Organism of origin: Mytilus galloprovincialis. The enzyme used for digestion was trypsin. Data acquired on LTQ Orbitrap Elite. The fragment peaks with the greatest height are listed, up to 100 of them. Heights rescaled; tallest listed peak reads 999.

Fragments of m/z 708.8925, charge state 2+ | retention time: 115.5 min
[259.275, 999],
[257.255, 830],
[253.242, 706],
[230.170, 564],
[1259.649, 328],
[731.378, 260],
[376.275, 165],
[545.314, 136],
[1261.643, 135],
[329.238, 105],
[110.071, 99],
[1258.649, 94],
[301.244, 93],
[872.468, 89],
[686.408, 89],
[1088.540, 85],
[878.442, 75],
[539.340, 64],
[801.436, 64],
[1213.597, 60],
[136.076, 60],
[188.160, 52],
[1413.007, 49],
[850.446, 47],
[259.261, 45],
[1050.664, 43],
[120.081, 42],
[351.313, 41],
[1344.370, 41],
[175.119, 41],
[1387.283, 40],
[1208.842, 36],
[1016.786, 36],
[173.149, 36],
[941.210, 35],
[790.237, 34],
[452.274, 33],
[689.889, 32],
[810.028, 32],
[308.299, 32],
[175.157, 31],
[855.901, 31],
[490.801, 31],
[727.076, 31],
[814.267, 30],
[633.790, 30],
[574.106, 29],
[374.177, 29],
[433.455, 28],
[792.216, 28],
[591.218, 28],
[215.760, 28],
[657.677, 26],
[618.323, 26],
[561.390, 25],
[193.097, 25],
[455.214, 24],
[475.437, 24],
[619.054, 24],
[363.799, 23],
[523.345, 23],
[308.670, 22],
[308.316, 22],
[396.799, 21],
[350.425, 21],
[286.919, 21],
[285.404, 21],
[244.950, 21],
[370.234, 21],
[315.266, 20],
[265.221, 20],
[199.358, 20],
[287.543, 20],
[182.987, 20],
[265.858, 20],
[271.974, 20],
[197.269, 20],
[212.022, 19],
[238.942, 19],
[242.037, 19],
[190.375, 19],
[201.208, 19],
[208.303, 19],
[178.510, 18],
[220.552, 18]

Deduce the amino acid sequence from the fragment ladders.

Neutral precursor mass: 1415.770 Da, from m/z 708.8925 at charge 2+.

Take water plus a proton (19.018) as the start and read the y series from the C-terminus:
y1 376.275: +357.257 = K(+229.16)
y2 539.340: +163.065 = Y
y3 686.408: +147.068 = F
y4 801.436: +115.028 = D
y5 872.468: +71.032 = A
y7 1088.540: +216.072 = a gap, perhaps D + T, or E + S
Delta mass, final y ion to intact peptide (MH+): 328.24 = V with the terminal +229.16

Reading the b ions from the N-terminus, with a proton (1.007) as the start:
b1 329.238: +328.231 = V with the terminal +229.16
b3 545.314: +216.076 = a gap, perhaps D + T, or E + S
b? 731.378: +186.064 = a gap, perhaps W, or A + D, or E + G
b? 878.442: +147.064 = F
What remains between the final b ion and the whole peptide (MH+, less water)? 520.33 = a gap, perhaps K(+229.16) + Y

Putting the steps together: (tmt)-V[gap 216.076]ADFYK(tmt). This is not a full sequence.

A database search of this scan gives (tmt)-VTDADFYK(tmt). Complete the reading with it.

216.076 Da is TD, whose residues add up to 216.075.
Calculated mass 1415.770 Da; observed 1415.770 Da.

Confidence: confident
Fragment annotation: 230.170 (tag ion); 731.378 (b5+); 376.275 (y1+); 545.314 (b3+); 329.238 (b1+); 301.244 (a1+); 872.468 (y5+); 686.408 (y3+); 1088.540 (y7+); 878.442 (b6+); 539.340 (y2+); 801.436 (y4+); 136.076 (imm Y); 850.446 (a6+); 120.081 (imm F)